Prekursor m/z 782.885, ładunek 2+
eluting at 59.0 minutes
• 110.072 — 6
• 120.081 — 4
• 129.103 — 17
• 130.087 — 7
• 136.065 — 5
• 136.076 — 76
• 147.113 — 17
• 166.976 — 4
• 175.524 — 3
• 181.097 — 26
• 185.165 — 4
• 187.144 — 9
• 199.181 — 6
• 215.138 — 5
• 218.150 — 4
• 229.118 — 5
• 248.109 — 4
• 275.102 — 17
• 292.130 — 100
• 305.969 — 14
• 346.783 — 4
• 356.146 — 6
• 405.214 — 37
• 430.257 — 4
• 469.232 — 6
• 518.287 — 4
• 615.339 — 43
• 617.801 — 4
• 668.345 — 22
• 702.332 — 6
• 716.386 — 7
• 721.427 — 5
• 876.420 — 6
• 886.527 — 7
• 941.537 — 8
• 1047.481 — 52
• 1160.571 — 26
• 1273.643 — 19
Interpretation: YQLIGNC[+57.0215]TPEELK, probability 0.99
Mods: carbamidomethylation on C7 | Bonds covered: 8 of 12 | Protein: Spore-coat protein, manganese catalase (cotCB, Q189E4) | Protein positions: 77-89 | Measured neutral mass: 1563.755 Da | Specificity: one end was not made by the enzyme | Order not shown by the fragments: Y1-Q2, G5-N6, E10-L12
Peaks accounted for: 129.103 -> y(1)-H2O, 130.087 -> y(1)-NH3, 136.076 -> Y immonium, 147.113 -> y(1), 275.102 -> b(2)-NH3, 292.130 -> b(2), 356.146 -> int PEE, 405.214 -> b(3), 469.232 -> int PEEL, 518.287 -> b(4), 615.339 -> y(5), 716.386 -> y(6), 876.420 -> y(7), 1047.481 -> b(9), 1160.571 -> y(10), 1273.643 -> y(11)

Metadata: Sample from Clostridioides difficile 630. Conditions of this sample: strain: 630; material: spores; extract: total spore proteins, urea 8 M. Protein digestion was performed with trypsin. Fragmentation was carried out by HCD, with Q Exactive HF as the instrument.